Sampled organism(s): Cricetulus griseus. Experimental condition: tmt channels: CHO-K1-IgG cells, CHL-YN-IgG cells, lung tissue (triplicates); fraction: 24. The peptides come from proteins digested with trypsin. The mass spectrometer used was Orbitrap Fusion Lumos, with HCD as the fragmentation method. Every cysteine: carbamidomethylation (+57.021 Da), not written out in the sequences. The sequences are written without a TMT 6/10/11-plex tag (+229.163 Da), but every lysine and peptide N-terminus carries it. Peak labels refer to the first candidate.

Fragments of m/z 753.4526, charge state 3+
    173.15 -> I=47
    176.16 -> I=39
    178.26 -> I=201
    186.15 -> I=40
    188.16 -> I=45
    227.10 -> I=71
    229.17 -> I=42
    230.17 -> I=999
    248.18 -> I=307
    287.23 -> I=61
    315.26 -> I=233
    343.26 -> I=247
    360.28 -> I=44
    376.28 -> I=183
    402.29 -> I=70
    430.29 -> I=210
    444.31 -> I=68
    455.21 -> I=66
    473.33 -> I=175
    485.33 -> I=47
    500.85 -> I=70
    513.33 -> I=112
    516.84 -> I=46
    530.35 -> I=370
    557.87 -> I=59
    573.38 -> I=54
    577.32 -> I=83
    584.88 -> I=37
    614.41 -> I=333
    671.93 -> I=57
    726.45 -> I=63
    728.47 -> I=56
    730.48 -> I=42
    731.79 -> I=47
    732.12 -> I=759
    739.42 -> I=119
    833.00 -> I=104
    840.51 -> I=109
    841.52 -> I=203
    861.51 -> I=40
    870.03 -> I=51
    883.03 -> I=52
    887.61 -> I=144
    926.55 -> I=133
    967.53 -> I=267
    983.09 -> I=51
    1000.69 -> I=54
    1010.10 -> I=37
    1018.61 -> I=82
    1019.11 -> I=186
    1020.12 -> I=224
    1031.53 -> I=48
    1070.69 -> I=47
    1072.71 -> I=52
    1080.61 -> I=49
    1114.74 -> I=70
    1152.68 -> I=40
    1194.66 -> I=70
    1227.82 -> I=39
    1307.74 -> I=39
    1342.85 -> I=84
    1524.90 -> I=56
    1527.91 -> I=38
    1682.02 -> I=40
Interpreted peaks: whole tag = 230.17, p-CH4SO+++ = 732.12, y3+ = 530.35, y7++ = 614.41, b7-CH4SO+ = 967.53, b1+ = 343.26, a1+ = 315.26, b2+ = 430.29, y11++ = 841.52, y1+ = 376.28, y2+ = 473.33, y4+ = 887.61, b5-CH4SO+ = 739.42, y3-NH3+ = 513.33, y11-NH3++ = 833.00, y8+ = 1342.85, b3+ = 577.32, y5++ = 500.85, y6+ = 1114.74, b9-CH4SO+ = 1194.66, a2+ = 402.29, y4++ = 444.31, internal PEID = 455.21, y6++ = 557.87, y8++ = 671.93, y9++ = 728.47, y5+ = 1000.69, b8-CH4SO+ = 1080.61, b7+ = 1031.53, y11+ = 1682.02, b10-CH4SO+ = 1307.74, y7+ = 1227.82
Possible peptides: {"ISM[Oxidation]PEIDLNLKGPK": "very strong, 99%"}
Modified residues: oxidation on M3
Calculated mass: 2257.3324 Da
Mass error: +1.6 ppm
Backbone bonds with an ion: 12 of 13
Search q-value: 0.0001